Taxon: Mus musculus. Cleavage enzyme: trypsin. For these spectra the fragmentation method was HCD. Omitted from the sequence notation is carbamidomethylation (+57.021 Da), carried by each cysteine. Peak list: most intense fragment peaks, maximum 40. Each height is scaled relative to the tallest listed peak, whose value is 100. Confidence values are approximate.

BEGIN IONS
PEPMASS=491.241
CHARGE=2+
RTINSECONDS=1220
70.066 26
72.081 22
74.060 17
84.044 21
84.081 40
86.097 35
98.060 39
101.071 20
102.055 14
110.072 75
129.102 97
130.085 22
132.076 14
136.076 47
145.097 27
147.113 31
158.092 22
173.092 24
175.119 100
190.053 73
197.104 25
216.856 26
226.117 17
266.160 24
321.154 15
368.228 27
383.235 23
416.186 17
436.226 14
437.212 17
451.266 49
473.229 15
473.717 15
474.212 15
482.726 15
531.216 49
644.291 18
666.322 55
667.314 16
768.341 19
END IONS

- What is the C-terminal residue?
  Arginine [R].

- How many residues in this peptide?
  8 residues in total.

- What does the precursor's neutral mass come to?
  (m/z − 1.00728) × 2 = 980.467 Da.

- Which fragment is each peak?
  86.097: imm(L/I), 136.076: imm(Y), 158.092: y1-NH3, 175.119: y1, 197.104: b2-NH3, 321.154: y2-NH3, 416.186: b4, 451.266: y3, 482.726: precursor-NH3++, 531.216: b5, 644.291: b6, 768.341: y6

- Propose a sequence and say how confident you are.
  GRSDDIYR, probability 0.99

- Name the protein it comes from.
  UDP-glucose:glycoprotein glucosyltransferase 1 (Uggt1, Q6P5E4), residues 1170 to 1177.

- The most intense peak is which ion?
  What appears at m/z 175.119 is y1, namely the last residue (R), charge 1+.

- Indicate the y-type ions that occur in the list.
  y1, y3 and y6.